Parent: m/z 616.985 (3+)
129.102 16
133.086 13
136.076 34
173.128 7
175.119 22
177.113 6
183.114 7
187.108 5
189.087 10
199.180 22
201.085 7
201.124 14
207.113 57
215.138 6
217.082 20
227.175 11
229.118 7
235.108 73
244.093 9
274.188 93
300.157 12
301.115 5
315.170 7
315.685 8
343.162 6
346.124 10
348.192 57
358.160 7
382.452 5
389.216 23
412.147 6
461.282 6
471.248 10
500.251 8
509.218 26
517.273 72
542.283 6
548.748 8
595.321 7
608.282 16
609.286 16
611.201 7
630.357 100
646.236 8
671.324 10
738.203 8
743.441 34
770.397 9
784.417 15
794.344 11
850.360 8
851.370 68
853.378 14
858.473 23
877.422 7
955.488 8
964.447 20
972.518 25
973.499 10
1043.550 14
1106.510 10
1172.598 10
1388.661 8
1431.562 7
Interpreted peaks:
m/z 175.119: y1 +R
m/z 274.188: y2 +V
m/z 389.216: y3 +D
m/z 517.273: y4 +Q
m/z 630.357: y5 +L
m/z 315.685: y5++
m/z 743.441: y6 +L
m/z 858.473: y7 +D
m/z 972.518: y8 +N
m/z 1043.550: y9 +A
m/z 1172.598: y10 +E
m/z 1388.661: y12 +SE
m/z 235.108: b2 +AY
m/z 348.192: b3 +L
m/z 461.282: b4 +I
m/z 877.422: b8
m/z 1106.510: b10 +ND
m/z 500.251: y4-NH3
m/z 955.488: y8-NH3
m/z 207.113: a2
m/z 173.128: int. IS-CO
m/z 183.114: int. IS-H2O
m/z 189.087: int. SE-CO
m/z 199.180: int. LI-CO
m/z 201.085: int. EA
m/z 201.124: int. IS
m/z 217.082: int. SE
m/z 227.175: int. LI
m/z 229.118: int. DL
m/z 244.093: int. QD
m/z 301.115: int. AND
m/z 343.162: int. NDL
m/z 346.124: int. SEE
m/z 136.076: Imm-Y
Peptide matches:
1. AYLISEEANDLLQDVR: 99%
Share of listed intensity explained: 69% | Source protein: Acyl-CoA dehydrogenase, C-terminal domain protein (ANACAC_01346, B0MCQ4) | Position in protein: 2-17 | Observed mass: 1847.933 Da | Residues whose order the peaks leave open: A1-Y2, S5-E6

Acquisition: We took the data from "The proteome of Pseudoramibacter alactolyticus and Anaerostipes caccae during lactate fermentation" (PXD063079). The study's record names Anaerostipes caccae and Pseudoramibacter alactolyticus. Conditions of this sample: material: cells; time: mid-exponential phase. The peptides come from proteins digested with trypsin. Mass spectrometer Q Exactive, fragmentation HCD.